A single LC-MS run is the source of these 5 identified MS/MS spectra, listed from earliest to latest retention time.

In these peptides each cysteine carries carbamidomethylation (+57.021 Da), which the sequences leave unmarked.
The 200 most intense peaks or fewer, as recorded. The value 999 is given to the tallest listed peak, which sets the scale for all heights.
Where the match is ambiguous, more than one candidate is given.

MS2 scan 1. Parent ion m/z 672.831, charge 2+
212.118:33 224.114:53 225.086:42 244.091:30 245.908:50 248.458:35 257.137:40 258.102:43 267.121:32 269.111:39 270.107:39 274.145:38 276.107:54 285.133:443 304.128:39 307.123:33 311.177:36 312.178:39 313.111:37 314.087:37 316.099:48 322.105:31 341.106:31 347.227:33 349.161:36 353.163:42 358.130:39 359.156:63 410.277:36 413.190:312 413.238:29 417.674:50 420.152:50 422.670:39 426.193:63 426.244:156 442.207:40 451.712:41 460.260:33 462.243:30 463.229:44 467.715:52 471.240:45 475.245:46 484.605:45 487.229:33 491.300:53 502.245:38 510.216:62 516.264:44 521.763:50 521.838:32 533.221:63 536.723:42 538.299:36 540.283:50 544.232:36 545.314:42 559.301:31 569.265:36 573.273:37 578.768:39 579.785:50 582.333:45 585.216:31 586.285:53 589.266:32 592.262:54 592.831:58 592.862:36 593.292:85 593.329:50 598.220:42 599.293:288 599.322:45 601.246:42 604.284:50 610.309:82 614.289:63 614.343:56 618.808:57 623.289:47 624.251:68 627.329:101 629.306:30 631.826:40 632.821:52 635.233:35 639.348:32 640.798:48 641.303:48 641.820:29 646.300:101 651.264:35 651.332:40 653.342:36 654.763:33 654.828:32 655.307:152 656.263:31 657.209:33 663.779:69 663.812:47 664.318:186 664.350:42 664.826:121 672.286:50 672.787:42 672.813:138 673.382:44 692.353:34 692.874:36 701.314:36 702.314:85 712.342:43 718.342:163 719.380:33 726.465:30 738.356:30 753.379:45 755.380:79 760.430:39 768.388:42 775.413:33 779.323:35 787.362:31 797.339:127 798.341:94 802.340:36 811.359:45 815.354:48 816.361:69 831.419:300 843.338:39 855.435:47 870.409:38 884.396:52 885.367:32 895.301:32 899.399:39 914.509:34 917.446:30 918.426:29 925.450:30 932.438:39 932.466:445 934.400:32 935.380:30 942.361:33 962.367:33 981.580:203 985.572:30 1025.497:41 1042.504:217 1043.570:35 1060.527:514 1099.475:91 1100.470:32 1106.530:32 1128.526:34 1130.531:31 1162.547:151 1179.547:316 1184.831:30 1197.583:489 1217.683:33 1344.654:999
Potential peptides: {"FHQTLQDNDVK": "very strong"}
Calculated monoisotopic mass: 1343.6470 Da
Share of listed intensity explained: 41%
Protein match: Mesencephalic astrocyte-derived neurotrophic factor (LOC109057492, A0A8C1X4J7)
Protein positions: 38-48
Annotation:
244.091  internal-QD
257.137  a2
267.121  b2-H2O
285.133  b2
413.190  b3
475.245  y4
521.763  y9-H2O++
599.293  y10++
627.329  b5
664.318  prec-NH3++
701.314  y6-NH3
718.342  y6
738.356  b6-NH3
755.380  b6
831.419  y7
870.409  b7
932.466  y8
1042.504  y9-H2O
1060.527  y9
1099.475  b9
1100.470  b9 iso1
1197.583  y10
1344.654  prec

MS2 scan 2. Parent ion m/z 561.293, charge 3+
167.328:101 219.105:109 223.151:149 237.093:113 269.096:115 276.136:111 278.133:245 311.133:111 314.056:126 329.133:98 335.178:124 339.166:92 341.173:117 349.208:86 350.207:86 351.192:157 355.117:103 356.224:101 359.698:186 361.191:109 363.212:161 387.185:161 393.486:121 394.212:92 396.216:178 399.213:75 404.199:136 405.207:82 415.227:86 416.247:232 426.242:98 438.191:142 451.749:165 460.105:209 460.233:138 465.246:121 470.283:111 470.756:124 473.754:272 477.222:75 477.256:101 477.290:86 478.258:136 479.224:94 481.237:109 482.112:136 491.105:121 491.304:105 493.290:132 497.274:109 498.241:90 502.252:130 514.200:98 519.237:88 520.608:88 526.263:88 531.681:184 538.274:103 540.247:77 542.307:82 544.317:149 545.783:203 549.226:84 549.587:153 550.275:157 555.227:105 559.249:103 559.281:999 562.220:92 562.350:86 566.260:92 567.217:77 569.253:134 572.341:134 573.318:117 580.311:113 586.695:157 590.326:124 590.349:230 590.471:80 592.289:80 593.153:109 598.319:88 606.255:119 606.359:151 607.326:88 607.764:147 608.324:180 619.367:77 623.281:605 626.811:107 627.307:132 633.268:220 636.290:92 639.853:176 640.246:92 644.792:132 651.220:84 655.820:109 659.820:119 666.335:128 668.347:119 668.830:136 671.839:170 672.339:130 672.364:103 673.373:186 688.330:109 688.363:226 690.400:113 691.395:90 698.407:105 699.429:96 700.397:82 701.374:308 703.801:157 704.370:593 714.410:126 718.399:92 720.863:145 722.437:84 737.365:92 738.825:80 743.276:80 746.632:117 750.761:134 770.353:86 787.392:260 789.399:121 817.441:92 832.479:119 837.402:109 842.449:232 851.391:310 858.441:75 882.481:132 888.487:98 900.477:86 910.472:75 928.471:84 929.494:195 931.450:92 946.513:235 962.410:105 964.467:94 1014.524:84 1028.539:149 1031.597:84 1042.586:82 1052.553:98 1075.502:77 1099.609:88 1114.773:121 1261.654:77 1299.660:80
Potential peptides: {"NKPHIQLDIGSGQM[Oxidation]K": "very strong"}
Calculated monoisotopic mass: 1680.8617 Da
Share of listed intensity explained: 34%
Annotation:
276.136  y2-H2O
351.192  b6-NH3++
359.698  b6++
363.212  internal-KPH
415.227  y4-CH4SO
416.247  b7++
460.233  b4-NH3
465.246  b8-NH3++
473.754  b8++
477.256  b4
479.224  y4
549.226  y5-NH3
559.281  y6-CH4SO
566.260  y5
572.341  b5-H2O
573.318  b5-NH3
590.349  b5
606.255  y6-NH3
623.281  y6
671.839  y12++
672.339  y12++ iso1
672.364  y7-CH4SO
690.400  a6
700.397  b6-H2O
701.374  b6-NH3
704.370  internal-PHIQLD
718.399  b6
787.392  y8-CH4SO
851.391  y8
900.477  y9-CH4SO
929.494  b8-NH3
946.513  b8
964.467  y9
1028.539  y10-CH4SO
1042.586  b9-NH3
1075.502  y10-NH3
1099.609  b10-NH3

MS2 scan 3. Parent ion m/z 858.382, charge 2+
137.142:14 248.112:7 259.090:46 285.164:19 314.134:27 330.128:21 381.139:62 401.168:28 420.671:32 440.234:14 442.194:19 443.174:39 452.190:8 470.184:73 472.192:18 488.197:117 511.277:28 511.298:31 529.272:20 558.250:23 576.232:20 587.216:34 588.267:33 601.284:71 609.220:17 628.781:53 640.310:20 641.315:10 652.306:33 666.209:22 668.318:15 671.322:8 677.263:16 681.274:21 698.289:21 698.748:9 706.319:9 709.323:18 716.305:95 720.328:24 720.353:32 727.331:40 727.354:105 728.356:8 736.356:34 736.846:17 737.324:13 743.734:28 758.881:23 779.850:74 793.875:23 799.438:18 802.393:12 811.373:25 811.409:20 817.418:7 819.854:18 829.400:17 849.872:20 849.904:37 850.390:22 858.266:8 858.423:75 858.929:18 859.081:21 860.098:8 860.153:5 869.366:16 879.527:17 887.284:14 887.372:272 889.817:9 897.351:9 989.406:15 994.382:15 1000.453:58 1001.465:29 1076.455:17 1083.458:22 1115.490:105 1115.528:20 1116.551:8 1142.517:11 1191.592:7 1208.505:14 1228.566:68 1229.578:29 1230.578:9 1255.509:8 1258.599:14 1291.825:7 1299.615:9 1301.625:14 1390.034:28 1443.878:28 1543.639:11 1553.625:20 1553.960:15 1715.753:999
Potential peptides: {"SAEEALDICSEAHQR": "very strong"}
Calculated monoisotopic mass: 1714.7581 Da
Share of listed intensity explained: 62%
Protein match: DnaJ homolog subfamily C member 3 (LOC109083798, A0A8C1PUE9)
Protein positions: 319-333
Annotation:
285.164  y2-H2O
330.128  internal-AEE
401.168  internal-AEEA
440.234  y3
470.184  b5-H2O
488.197  b5
511.277  y4
558.250  y9++
601.284  b6
640.310  y5
641.315  y5 iso1
698.289  b7-H2O
706.319  y12-NH3++
709.323  y6-H2O
716.305  b7
727.354  y6
728.356  y6 iso1
811.373  b8-H2O
829.400  b8
849.872  prec-NH3++
869.366  y7-H2O
887.372  y7
989.406  b9
1000.453  y8
1001.465  y8 iso1
1076.455  b10
1115.490  y9
1228.566  y10
1229.578  y10 iso1
1230.578  y10 iso2
1299.615  y11
1715.753  prec

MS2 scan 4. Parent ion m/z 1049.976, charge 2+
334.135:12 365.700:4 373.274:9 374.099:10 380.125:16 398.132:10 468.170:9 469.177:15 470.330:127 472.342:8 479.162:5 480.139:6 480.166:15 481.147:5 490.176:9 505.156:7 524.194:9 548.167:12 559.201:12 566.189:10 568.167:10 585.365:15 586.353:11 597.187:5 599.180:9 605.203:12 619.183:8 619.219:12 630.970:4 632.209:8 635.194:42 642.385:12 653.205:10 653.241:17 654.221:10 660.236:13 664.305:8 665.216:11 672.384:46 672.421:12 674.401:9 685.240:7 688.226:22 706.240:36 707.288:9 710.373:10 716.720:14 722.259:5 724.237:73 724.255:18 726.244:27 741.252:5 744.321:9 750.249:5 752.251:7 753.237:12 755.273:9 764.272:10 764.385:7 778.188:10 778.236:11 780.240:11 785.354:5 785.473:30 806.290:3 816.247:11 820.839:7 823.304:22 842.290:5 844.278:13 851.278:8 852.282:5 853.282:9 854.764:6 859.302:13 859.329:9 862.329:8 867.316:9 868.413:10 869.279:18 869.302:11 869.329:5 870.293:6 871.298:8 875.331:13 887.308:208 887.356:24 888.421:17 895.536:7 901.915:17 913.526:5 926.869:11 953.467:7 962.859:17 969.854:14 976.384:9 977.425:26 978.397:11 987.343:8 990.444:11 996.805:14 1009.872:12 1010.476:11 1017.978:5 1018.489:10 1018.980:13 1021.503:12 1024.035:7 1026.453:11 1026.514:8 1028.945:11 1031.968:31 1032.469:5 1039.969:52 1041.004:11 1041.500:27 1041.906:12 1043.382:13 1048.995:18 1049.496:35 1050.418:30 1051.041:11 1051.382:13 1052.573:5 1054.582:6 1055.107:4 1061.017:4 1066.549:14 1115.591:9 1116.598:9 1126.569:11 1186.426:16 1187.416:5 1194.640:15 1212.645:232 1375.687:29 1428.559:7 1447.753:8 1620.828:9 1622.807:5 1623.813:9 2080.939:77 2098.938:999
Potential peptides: {"M[Oxidation]SEDSSAYPSDQISDPLIK": "very strong"}
Calculated monoisotopic mass: 2097.9412 Da
Share of listed intensity explained: 59%
Annotation:
373.274  y3
470.330  y4
548.167  b5-H2O
585.365  y5
635.194  b6-H2O
653.205  b6
672.384  y6
706.240  b7-H2O
724.237  b7
785.473  y7
823.304  b8-CH4SO
868.413  y16++
869.302  b8-H2O
887.308  b8
895.536  y8-H2O
913.526  y8
1017.978  prec-CH4SO++
1115.591  y10
1116.598  y10 iso1
1186.426  b11
1194.640  y11-H2O
1212.645  y11
1375.687  y12
1620.828  y15
2098.938  prec

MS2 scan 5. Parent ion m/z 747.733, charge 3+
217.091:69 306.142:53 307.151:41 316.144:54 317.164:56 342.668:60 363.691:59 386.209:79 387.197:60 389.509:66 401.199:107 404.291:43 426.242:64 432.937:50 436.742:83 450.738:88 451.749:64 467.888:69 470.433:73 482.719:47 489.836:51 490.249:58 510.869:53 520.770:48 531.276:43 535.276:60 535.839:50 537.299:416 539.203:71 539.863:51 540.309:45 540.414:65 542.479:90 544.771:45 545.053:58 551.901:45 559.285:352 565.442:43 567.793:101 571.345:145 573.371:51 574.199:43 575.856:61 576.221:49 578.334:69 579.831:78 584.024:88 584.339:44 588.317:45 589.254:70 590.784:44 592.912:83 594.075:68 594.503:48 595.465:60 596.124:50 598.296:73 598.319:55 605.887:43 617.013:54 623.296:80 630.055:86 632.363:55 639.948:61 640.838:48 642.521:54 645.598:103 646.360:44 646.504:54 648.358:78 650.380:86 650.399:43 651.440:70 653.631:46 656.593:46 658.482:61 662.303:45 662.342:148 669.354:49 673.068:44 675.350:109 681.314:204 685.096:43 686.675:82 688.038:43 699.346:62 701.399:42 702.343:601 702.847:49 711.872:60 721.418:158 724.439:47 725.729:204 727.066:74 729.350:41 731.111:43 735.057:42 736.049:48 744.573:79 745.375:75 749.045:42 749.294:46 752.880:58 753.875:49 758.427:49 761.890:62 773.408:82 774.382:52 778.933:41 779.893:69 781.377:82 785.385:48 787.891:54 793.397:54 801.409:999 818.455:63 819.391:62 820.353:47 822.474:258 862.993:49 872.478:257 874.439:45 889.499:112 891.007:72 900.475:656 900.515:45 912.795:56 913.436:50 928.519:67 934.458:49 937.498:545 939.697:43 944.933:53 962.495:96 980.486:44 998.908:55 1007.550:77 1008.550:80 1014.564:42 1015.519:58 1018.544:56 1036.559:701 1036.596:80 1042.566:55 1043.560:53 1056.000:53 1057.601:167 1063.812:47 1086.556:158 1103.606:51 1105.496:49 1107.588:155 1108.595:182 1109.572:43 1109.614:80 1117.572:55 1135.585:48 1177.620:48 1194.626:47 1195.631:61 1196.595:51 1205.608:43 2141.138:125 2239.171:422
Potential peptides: {"SREESLVVFSAVDTALYNLK": "very strong"}
Calculated monoisotopic mass: 2240.1689 Da
Share of listed intensity explained: 43%
Annotation:
306.142  internal-FSA
342.668  b6-H2O++
401.199  b7++
450.738  b8++
537.299  y4
559.285  b10-NH3++
567.793  b10++
589.254  b5
650.380  y5
662.342  y12-H2O++
702.343  b6
711.872  y13-H2O++
721.418  y6
773.408  a7
787.891  b15-NH3++
801.409  b7
818.455  y15-NH3++
822.474  y7
872.478  a8
900.475  b8
934.458  b17++
937.498  y8
1018.544  y9-H2O
1036.559  y9
1107.588  y10
1108.595  y10 iso1
1117.572  b10-NH3
1177.620  y11-NH3
1194.626  y11
1195.631  y11 iso1
1205.608  b11

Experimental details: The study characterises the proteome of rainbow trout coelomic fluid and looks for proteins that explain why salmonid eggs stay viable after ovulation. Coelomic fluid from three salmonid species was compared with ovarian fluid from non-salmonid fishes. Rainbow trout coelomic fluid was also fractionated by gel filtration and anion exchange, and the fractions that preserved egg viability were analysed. Enzyme: trypsin. Spectra from timsTOF Pro.